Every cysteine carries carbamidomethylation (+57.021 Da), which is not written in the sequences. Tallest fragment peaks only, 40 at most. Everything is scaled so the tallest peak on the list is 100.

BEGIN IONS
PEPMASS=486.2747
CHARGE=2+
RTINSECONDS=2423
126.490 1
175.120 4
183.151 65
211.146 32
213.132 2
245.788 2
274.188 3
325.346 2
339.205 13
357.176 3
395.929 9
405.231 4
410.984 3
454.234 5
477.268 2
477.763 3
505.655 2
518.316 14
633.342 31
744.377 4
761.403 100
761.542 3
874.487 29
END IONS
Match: PLQDLMVR (firm)
Modified residues: none
Calculated mass: 970.5270 Da
Mass error: +8.1 ppm
Intensity explained: 93%
Bonds covered: 7 of 7
Species: Homo sapiens
Residues whose order the peaks leave open: none
Fragment ions: 175.12 -> y1, 274.19 -> y2, 405.23 -> y3, 518.32 -> y4, 633.34 -> y5, 761.40 -> y6, 874.49 -> y7, 211.15 -> b2, 339.21 -> b3, 454.23 -> b4, 744.38 -> y6-NH3, 183.15 -> a2, 477.27 -> parent-H2O++, 477.76 -> parent-NH3++, 357.18 -> LQD internal

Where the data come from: Sample organism: Homo sapiens. Fragmentation: HCD.